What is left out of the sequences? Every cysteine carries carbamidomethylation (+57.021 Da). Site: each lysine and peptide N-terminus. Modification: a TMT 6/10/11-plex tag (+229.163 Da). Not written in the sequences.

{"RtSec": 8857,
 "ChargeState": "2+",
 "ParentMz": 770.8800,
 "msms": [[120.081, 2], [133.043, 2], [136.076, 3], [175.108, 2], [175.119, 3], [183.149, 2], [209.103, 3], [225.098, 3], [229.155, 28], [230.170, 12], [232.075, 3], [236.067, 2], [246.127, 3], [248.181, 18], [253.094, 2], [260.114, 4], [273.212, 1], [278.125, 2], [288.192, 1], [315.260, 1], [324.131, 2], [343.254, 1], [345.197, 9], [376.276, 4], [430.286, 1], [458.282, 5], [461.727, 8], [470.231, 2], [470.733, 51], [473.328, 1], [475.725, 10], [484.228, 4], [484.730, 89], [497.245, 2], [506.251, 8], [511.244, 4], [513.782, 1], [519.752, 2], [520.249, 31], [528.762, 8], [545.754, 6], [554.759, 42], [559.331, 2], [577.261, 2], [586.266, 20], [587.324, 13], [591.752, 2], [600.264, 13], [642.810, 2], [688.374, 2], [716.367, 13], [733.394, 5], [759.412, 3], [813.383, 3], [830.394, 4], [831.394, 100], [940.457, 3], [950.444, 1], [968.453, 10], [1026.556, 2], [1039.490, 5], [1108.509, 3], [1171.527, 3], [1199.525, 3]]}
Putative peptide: DLEEDHACIPI
ID confidence: very strong
Elemental formula: C63[13C]4H106N15[15N]O23S
Calculated monoisotopic mass: 1539.7442 Da
Matched intensity: 62%
Bond coverage: 9 of 10
Protein: Elongation factor 2 (EEF2, P13639)
Location: 560-570
Measured neutral mass: 1539.745 Da
Residues the ladder does not order: P10-I11
Peak labels: 831.394 b5, 484.730 b6^2+, 520.249 b7^2+, 229.155 y2, 587.324 b3, 716.367 b4, 600.264 b8^2+, 230.170 whole tag, 968.453 b6, 475.725 b6-18^2+, 345.197 b1, 1039.490 b7, 458.282 b2, 511.244 b7-18^2+, 225.098 internal DH-28, 813.383 b5-18, 209.103 internal HA, 940.457 a6, 1199.525 b8, 232.075 internal AC, 1171.527 a8, 688.374 a4, 133.043 Imm-C(cam), 253.094 internal DH, 559.331 a3, 324.131 internal DHA, 950.444 b6-18, 430.286 a2

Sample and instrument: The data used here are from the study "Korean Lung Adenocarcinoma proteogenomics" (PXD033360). The biological material was derived from Homo sapiens. The sample: material: lung tissue; clinical group: never-smoker lung adenocarcinoma without EGFR or ALK alteration; extract: tryptic peptides, high-pH reversed-phase fraction, global proteome; fraction: 1. Proteolysis was carried out with trypsin. MS instrument: Q Exactive | fragmentation: HCD.